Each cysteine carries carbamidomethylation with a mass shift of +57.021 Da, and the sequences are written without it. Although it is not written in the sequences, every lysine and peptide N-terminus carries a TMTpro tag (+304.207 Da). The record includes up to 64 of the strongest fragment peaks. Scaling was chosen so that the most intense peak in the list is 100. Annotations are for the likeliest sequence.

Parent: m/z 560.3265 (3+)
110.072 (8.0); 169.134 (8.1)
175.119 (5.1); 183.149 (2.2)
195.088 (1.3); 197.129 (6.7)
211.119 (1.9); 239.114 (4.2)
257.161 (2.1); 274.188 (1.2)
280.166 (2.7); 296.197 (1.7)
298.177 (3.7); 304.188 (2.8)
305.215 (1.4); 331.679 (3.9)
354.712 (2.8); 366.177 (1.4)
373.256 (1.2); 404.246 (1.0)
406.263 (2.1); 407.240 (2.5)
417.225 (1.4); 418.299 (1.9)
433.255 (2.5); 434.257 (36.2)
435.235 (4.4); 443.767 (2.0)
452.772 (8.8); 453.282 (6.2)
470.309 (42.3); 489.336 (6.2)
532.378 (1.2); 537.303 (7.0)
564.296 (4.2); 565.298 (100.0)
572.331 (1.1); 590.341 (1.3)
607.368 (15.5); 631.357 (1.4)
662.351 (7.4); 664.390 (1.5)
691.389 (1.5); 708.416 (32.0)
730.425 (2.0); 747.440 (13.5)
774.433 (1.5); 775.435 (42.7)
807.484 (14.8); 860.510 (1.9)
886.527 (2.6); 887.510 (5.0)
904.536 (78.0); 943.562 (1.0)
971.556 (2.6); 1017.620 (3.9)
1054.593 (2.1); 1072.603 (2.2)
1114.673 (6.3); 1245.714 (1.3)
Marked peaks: y1+ +R 175.119; y2+ +V 274.188; y3+ +V 373.256; y4+ +P 470.309; y5+ +H 607.368; y5++ 304.188; y6+ +T 708.416; y6++ 354.712; y7+ +V 807.484; y7++ 404.246; y8+ +P 904.536; y8++ 452.772; y9+ +L 1017.620; y10+ +P 1114.673; y11+ +M 1245.714; b1+ +E 434.257; b2+ +M 565.298; b3+ +P 662.351; b4+ +L 775.435; b6+ +PV 971.556; b7+ +T 1072.603; y2-NH3+ 257.161; y4-NH3+ 453.282; y5-NH3+ 590.341; y6-NH3+ 691.389; y8-H2O+ 886.527; y8-NH3+ 887.510; y8-H2O++ 443.767; b7-H2O+ 1054.593; a1+ 406.263; a2+ 537.303; a4+ 747.440; a6+ 943.562; int(PV-CO) 169.134; int(PV) 197.129; int(TH-CO) 211.119; int(TH) 239.114; int(PVT-H2O) 280.166; int(PVV) 296.197; int(PVT) 298.177; int(HPVV) 433.255; int(PVTH) 435.235; int(PVTHPV) 631.357; Imm-H 110.072; intact tag 305.215
Proposed sequence: EMPLPVTHPVVR [99%]
Chemical formula: C70[13C]7H128N18[15N]2O19S
Mass error: +0.9 ppm
Intensity explained: 94%
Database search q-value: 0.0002
Organism: Bos taurus
Peptide ends: one end was not made by the enzyme
Order not shown by the fragments: none

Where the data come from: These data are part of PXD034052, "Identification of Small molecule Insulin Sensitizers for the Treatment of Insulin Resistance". Organism of origin: Mus musculus. Protease for the digest: trypsin. Spectra were recorded on Orbitrap Eclipse using HCD fragmentation.